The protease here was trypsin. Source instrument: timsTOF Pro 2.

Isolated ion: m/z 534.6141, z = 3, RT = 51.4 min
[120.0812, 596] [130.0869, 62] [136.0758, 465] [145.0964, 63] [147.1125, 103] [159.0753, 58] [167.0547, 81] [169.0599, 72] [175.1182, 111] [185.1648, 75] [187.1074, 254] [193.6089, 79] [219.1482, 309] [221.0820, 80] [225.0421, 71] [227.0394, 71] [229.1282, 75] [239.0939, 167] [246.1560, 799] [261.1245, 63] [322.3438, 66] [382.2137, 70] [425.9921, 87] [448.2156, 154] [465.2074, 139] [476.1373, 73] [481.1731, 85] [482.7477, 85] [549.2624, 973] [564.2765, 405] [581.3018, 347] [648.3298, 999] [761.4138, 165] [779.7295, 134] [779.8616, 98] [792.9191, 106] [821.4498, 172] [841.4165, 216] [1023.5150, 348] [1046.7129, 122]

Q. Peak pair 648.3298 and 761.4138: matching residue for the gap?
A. A difference of 113.0840 is observed; it matches leucine or isoleucine (L/I), residue mass 113.0841.

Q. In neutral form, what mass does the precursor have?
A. Neutral mass: 1600.820 Da; formula: (m/z − 1.00728) × 3.

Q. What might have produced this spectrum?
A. {"VGPNNVPYIVTSDAR": "near certain, 99%"}

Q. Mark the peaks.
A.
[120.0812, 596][unassigned] [130.0869, 62][unassigned] [136.0758, 465][imm(Y)] [145.0964, 63][unassigned] [147.1125, 103][unassigned] [159.0753, 58][unassigned] [167.0547, 81][unassigned] [169.0599, 72][unassigned] [175.1182, 111][y1] [185.1648, 75][unassigned] [187.1074, 254][unassigned] [193.6089, 79][unassigned] [219.1482, 309][unassigned] [221.0820, 80][unassigned] [225.0421, 71][unassigned] [227.0394, 71][unassigned] [229.1282, 75][y2-NH3] [239.0939, 167][unassigned] [246.1560, 799][y2] [261.1245, 63][int. PY] [322.3438, 66][unassigned] [382.2137, 70][unassigned] [425.9921, 87][unassigned] [448.2156, 154][y4] [465.2074, 139][b5-NH3] [476.1373, 73][unassigned] [481.1731, 85][unassigned] [482.7477, 85][unassigned] [549.2624, 973][y5] [564.2765, 405][b6-NH3] [581.3018, 347][b6] [648.3298, 999][y6] [761.4138, 165][y7] [779.7295, 134][unassigned] [779.8616, 98][unassigned] [792.9191, 106][unassigned] [821.4498, 172][unassigned] [841.4165, 216][b8] [1023.5150, 348][unassigned] [1046.7129, 122][unassigned]

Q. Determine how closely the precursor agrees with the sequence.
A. By calculation the m/z is 534.6142, which means an error of -0.3 ppm.

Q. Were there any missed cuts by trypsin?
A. None present.